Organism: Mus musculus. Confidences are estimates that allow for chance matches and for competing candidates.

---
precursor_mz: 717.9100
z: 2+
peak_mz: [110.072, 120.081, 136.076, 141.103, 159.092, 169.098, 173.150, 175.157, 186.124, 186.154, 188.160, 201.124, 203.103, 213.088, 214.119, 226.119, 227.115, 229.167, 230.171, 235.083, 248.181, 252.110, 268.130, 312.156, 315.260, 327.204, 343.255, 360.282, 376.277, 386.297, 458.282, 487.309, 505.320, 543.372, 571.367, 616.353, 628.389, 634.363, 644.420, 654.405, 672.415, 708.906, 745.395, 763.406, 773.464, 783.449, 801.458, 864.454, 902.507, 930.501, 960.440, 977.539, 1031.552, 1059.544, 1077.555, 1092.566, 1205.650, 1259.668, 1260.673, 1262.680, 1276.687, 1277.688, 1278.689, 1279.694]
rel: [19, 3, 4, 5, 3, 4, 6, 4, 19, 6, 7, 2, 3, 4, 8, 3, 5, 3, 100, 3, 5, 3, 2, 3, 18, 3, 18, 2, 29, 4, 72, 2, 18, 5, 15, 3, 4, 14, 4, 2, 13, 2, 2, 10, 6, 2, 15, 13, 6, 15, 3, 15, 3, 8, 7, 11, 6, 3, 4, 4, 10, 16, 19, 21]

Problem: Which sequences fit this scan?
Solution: [TMT6plex]-LN[Deamidated]LTEEEK[TMT6plex] (99%)

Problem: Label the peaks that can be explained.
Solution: 230.171 cleaved tag; 315.260 a1; 343.255 b1; 376.277 y1; 458.282 b2; 487.309 y2-H2O; 505.320 y2; 543.372 a3; 571.367 b3; 616.353 y3-H2O; 634.363 y3; 644.420 a4; 654.405 b4-H2O; 672.415 b4; 708.906 p-H2O++; 745.395 y4-H2O; 763.406 y4; 773.464 a5; 783.449 b5-H2O; 801.458 b5; 864.454 y5; 902.507 a6; 930.501 b6; 977.539 y6; 1031.552 a7; 1059.544 b7; 1092.566 y7